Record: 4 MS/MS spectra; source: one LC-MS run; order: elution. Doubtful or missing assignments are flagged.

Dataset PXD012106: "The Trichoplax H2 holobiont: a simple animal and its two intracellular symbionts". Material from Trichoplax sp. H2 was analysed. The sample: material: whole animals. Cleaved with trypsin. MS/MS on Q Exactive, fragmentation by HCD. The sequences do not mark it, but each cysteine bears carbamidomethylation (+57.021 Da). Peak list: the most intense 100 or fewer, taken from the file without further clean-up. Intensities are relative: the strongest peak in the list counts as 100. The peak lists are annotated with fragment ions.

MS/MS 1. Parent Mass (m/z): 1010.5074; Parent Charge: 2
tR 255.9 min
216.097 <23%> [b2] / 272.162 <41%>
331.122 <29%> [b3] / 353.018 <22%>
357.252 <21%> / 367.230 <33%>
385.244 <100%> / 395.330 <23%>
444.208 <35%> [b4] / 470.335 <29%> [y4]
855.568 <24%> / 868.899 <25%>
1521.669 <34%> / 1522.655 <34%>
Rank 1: NTDLLSSM(+15.99)IQADDEPILK picked at isotope +1
Estimated confidence: 60%

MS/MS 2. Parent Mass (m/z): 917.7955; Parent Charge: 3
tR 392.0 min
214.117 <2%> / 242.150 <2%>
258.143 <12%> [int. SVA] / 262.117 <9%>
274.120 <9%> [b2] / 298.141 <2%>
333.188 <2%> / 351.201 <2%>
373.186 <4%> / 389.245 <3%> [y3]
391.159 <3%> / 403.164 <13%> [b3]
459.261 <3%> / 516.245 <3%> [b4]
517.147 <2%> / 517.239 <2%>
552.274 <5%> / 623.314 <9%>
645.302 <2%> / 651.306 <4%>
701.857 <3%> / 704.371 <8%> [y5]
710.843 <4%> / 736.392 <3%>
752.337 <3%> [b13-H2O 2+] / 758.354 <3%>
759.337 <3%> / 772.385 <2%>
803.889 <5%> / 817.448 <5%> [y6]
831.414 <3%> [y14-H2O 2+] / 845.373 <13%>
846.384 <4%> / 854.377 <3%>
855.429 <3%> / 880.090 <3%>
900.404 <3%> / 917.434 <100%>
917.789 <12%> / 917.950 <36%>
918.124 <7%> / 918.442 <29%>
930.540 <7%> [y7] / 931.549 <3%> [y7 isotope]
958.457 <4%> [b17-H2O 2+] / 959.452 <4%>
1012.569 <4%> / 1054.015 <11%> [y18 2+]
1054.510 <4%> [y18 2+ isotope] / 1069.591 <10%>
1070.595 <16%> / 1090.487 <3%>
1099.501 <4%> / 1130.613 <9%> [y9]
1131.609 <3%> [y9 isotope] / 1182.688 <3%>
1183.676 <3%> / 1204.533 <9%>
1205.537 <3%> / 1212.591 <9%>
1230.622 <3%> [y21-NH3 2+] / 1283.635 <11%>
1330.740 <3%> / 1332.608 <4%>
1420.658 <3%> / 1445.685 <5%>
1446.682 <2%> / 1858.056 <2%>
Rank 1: ICELKPDNTFSESVAEILWENKK picked at isotope +1
Estimated confidence: 90%

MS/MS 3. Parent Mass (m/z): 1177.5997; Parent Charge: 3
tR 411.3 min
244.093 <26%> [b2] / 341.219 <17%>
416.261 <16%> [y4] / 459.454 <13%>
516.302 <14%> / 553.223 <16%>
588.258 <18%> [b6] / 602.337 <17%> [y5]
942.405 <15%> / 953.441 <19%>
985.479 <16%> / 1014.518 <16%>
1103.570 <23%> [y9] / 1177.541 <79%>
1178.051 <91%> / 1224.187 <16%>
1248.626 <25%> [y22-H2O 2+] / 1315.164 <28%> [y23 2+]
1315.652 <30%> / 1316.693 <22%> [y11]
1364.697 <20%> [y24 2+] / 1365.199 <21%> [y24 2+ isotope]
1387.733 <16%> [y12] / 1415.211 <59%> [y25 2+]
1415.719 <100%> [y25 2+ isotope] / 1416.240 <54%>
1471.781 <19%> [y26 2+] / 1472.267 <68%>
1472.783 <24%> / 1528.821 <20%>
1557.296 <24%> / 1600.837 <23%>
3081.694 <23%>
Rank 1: NESSGLLTVDLQTEGDIKEIANVDCLLWAIGR picked at isotope +1
Estimated confidence: 90%

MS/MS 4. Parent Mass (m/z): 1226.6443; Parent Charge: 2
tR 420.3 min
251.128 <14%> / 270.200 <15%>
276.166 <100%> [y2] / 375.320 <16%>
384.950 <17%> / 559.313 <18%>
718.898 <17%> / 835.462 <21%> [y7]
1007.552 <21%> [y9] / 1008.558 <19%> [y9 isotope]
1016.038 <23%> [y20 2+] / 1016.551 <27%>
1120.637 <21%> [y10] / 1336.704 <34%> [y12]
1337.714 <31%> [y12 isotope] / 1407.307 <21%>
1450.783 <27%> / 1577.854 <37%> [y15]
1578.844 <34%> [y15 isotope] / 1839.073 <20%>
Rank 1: VSAYGPGLEGAITDIATAFIIDTR picked at isotope +1
Estimated confidence: 90%